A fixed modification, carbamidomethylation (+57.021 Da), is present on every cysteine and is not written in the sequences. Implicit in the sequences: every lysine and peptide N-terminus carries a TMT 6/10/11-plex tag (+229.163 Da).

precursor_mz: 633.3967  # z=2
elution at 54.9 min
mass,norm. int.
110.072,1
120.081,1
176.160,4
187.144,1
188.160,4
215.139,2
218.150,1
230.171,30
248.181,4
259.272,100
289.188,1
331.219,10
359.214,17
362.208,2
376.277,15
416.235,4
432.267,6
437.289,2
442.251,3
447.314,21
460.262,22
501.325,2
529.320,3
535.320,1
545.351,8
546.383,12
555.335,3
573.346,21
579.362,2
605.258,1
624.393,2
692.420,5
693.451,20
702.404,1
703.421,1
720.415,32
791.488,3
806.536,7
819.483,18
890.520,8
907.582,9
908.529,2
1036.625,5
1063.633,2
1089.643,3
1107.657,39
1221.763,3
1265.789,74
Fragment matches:
ion	m/z
parent	1265.79
b4	720.42
intact tag	230.17
b2	460.26
b3	573.35
y2	447.31
y4	693.45
b5	819.48
b1	359.21
y1	376.28
y3	546.38
a1	331.22
y6	907.58
b6	890.52
a3	545.35
y5	806.54
a2	432.27
a4	692.42
a5	791.49
b3-H2O	555.34
b2-H2O	442.25
parent-H2O^2+	624.39
internal TIF	362.21
internal TI	215.14
internal TI-CO	187.14
immonium F	120.08
b4-H2O	702.40
Best match: ETIFVAK
Reliability: 0.99
Modified residues: only the fixed ones
Calculated mass: 1264.7797 Da
Mass error: -0.6 ppm
Matched intensity: 65%
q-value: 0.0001
Species: Bacillus subtilis
Neutral mass: 1264.779 Da
Order not fixed by the main ion series: none

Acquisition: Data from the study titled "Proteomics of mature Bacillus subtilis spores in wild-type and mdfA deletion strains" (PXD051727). The sample originates from Bacillus subtilis PY79. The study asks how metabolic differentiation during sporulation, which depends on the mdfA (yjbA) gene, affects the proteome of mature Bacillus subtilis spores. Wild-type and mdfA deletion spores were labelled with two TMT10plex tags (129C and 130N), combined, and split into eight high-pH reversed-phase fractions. Experimental condition: strain: PY79; material: mature spores; extract: high pH reversed-phase peptide fraction; fraction: 5. Peptides were produced with trypsin as the protease. Mass spectrometer used: Orbitrap Fusion.